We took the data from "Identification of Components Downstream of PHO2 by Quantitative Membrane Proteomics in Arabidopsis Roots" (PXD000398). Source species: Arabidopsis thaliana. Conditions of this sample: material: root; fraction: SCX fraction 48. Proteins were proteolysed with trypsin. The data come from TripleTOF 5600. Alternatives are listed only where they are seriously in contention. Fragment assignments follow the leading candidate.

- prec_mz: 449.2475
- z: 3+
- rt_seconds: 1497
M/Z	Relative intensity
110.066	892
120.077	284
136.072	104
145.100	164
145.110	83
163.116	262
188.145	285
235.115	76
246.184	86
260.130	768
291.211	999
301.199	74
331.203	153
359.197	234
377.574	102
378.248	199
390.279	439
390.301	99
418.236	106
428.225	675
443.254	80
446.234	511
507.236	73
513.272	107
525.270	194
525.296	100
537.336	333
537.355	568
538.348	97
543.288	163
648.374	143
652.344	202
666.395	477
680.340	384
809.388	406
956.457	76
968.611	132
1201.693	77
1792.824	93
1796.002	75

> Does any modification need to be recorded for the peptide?
Yes. Mods: an iTRAQ 4-plex tag on the N-terminus and an iTRAQ 4-plex tag on K9.

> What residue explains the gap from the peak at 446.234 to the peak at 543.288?
Gap 97.054: proline (P), residue mass 97.053.

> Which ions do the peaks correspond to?
145.11 [whole tag], 291.21 [y1], 390.28 [y2], 418.24 [a3], 428.23 [b3-H2O], 443.25 [precursor-H2O+++], 446.23 [b3], 525.27 [b4-H2O], 537.36 [y3], 543.29 [b4], 648.37 [y4-H2O], 666.40 [y4], 680.34 [b5], 809.39 [b6], 956.46 [b7]

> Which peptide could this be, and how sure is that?
1. [+144.1021]-DVSPHEFVK[+144.1021] (near certain)